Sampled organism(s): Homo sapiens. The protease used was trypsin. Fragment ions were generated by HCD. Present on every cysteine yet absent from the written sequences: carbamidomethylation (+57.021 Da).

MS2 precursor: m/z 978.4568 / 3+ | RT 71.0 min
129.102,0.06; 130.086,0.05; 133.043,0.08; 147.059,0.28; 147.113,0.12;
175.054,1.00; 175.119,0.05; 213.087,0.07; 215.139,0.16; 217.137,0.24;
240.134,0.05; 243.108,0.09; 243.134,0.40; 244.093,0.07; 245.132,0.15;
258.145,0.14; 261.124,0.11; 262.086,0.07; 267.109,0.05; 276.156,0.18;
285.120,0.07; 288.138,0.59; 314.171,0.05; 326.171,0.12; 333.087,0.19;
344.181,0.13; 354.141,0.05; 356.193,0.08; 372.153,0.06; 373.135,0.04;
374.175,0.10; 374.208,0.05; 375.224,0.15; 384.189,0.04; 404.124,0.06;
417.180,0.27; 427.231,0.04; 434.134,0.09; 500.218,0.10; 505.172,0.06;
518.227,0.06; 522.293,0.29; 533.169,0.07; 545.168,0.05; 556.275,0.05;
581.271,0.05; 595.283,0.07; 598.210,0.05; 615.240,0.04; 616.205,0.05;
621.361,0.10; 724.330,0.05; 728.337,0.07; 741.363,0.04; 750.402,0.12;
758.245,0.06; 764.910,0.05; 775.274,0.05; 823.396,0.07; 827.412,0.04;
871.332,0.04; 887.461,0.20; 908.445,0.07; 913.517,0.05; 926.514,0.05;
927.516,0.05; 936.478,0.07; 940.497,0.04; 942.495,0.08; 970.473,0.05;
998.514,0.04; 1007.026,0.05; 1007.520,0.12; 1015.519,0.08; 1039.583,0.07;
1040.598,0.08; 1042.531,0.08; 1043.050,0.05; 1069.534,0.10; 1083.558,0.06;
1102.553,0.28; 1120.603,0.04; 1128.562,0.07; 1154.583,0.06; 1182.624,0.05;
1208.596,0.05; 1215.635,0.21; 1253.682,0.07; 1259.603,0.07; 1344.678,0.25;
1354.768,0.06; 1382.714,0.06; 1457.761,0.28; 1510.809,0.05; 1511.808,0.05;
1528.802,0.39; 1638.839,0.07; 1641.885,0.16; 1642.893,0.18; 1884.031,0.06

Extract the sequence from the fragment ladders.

Taking the precursor at m/z 978.4568 with its charge of 3+, we get a neutral mass of 2932.349 Da.

Starting from water plus a proton (19.018), the y series reads from the C-terminus:
y1 147.113: +128.095 = K
y2 276.156: +129.043 = E
y3 375.224: +99.068 = V
y4 522.293: +147.069 = F
y5 621.361: +99.068 = V
y6 750.402: +129.041 = E
y7 887.461: +137.059 = H
y8 1015.519: +128.058 = Q
y9 1102.553: +87.034 = S
y10 1215.635: +113.082 = L/I
y11 1344.678: +129.043 = E
y12 1457.761: +113.083 = L/I
y13 1528.802: +71.041 = A
y14 1641.885: +113.083 = L/I
Mass difference, last y ion to MH+: 1291.47 = a stretch of undetermined residues

b series, read from the N-terminus, starting from a proton (1.007):
b(n) 175.054: +174.047 = a gap consistent with S + S
b(n) 288.138: +113.084 = L/I
b(n) 417.180: +129.042 = E
b(n) 518.227: +101.047 = T

Joining the ladders at b 518.227 and y 1641.885: 774.25 = a stretch of undetermined residues

Putting the steps together: (174.047 Da)LET(774.25 Da)LALELSQHEVFVEK. This is not a full sequence. L = Leu or Ile.

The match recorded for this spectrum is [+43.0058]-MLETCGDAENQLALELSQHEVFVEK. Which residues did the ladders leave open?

Gap 174.047 -> [+43.0058]-M (174.046)
Gap 774.25 -> C[+57.0215]GDAENQ (774.260)
Its calculated mass is 2932.358 Da, and the precursor gives 2932.349.

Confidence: 0.99
Peak identities: 175.05 b1, 288.14 b2, 243.13 internal-LE, 1528.80 y13, 522.29 y4, 147.06 a1, 1457.76 y12, 1102.55 y9, 417.18 b3, 1344.68 y11, 1215.64 y10, 887.46 y7, 333.09 internal-CGD, 276.16 y2, 1642.89 y14 13C, 215.14 internal-LE-CO, 1641.89 y14, 375.22 y3, 258.15 y2-H2O, 344.18 internal-LET, 147.11 y1, 750.40 y6, 326.17 internal-LET-H2O, 1007.52 y17²⁺ 13C, 500.22 b4-H2O, 621.36 y5, 434.13 internal-TCGD, 243.11 internal-NQ, 1015.52 y8, 356.19 internal-NQL, 133.04 imm C(cam), 1042.53 y18²⁺, 942.50 y16²⁺, 244.09 internal-EN, 262.09 internal-TC, 1128.56 y20²⁺, 404.12 internal-CGDA, 518.23 b4, 129.10 y1-H2O, 372.15 internal-ENQ, 267.11 internal-HE, 314.17 internal-ALE, 354.14 internal-ENQ-H2O, 1007.03 y17²⁺, 130.09 y1-NH3, 764.91 y13²⁺, 998.51 y17-NH3²⁺, 373.14 internal-GDAE, 427.23 internal-NQLA